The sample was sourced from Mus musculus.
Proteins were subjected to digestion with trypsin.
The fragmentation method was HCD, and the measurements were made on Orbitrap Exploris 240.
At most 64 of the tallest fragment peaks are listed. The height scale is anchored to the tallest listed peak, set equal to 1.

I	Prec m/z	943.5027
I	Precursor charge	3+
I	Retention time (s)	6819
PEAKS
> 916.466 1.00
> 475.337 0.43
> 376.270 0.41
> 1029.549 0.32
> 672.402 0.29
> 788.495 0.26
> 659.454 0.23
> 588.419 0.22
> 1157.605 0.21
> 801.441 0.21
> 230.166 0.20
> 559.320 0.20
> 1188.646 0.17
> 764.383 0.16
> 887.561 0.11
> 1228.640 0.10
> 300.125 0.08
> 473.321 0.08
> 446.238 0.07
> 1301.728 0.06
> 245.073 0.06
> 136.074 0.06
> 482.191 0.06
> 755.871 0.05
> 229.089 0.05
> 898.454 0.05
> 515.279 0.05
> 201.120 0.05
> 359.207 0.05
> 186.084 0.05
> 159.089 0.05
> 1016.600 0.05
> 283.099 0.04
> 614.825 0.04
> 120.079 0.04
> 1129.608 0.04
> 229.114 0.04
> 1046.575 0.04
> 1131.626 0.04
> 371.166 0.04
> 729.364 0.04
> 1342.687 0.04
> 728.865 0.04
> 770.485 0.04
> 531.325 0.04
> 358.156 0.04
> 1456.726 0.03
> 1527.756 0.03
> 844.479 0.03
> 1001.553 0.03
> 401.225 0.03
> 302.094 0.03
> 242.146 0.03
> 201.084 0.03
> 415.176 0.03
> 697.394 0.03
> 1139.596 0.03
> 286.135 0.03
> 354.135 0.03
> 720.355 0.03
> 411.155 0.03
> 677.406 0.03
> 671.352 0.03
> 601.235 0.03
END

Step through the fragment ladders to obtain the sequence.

With m/z 943.5027 and charge 3+, the precursor has a neutral mass of 2827.486 Da.

In the y series, reading runs from the C-terminus and begins at water plus a proton (19.018):
y1 376.270: +357.252 = K(+229.16)
y2 475.337: +99.067 = V
y3 588.419: +113.082 = L/I
y4 659.454: +71.035 = A
y5 788.495: +129.041 = E
y6 887.561: +99.066 = V
y7 1016.600: +129.039 = E
y8 1131.626: +115.026 = D
y9 1188.646: +57.020 = G
y10 1301.728: +113.082 = L/I
Between the last y ion and the whole peptide (MH+): 1526.77 = an open gap

b-ion series, N-terminus onward, starting at 1.007 (a proton):
b1 359.207: +358.200 = E with the terminal +229.16
b2 446.238: +87.031 = S
b3 559.320: +113.082 = L/I
b4 672.402: +113.082 = L/I
b5 801.441: +129.039 = E
b6 916.466: +115.025 = D
b7 1029.549: +113.083 = L/I
b8 1157.605: +128.056 = Q
b9 1228.640: +71.035 = A
b10 1342.687: +114.047 = N
b11 1456.726: +114.039 = N
b12 1527.756: +71.030 = A

matched_peptide = [TMT6plex]-ESLLEDIQANNALGDEVEAIVK[TMT6plex]; calculated_mass = 2827.522 Da. The ladders do not distinguish L from I.

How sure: very strong, 99%
Fragment annotation: AN internal (186.084) | EA internal (201.084) | SL internal (201.120) | NN internal (229.089) | DI internal (229.114) | intact tag (230.166) | IQ internal (242.146) | ED internal (245.073) | LGD internal (286.135) | ANN internal (300.125) | GDE internal (302.094) | LED internal (358.156) | b1 (359.207) | y1 (376.270) | LGDE internal (415.176) | b2 (446.238) | y2 (475.337) | a3 (531.325) | b3 (559.320) | y3 (588.419) | y4 (659.454) | b4 (672.402) | y5-H2O (770.485) | y5 (788.495) | b5 (801.441) | y6 (887.561) | b6-H2O (898.454) | b6 (916.466) | a7 (1001.553) | y7 (1016.600) | b7 (1029.549) | a8 (1129.608) | y8 (1131.626) | b8-H2O (1139.596) | b8 (1157.605) | y9 (1188.646) | b9 (1228.640) | y10 (1301.728) | b10 (1342.687) | b11 (1456.726) | b12 (1527.756)